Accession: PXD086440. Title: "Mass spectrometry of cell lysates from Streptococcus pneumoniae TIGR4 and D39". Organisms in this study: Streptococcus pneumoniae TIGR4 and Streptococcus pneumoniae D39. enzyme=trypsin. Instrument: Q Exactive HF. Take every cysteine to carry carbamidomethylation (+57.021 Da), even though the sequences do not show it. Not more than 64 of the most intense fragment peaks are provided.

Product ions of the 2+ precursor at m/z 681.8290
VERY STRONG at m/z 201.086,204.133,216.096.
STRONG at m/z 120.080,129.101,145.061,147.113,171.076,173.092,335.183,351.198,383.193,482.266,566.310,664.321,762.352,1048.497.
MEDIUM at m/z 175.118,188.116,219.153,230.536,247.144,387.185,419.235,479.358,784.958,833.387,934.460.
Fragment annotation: 129.101 -> y1-H2O | 145.061 -> b2 | 147.113 -> y1 | 216.096 -> b3 | 387.185 -> y3-H2O | 762.352 -> y7 | 833.387 -> y8 | 934.460 -> y9 | 1048.497 -> y10
Assignment: SGAVNTAGNSVEEK
Posterior probability: 99%
PTMs: none | Elemental formula: C54H91N17O24 | Mass error: +0.9 ppm | Share of listed intensity explained: 30% | Protein's organism: Streptococcus pneumoniae | Precursor neutral mass: 1361.643 Da | Order not shown by the fragments: S1-G2, G8-E13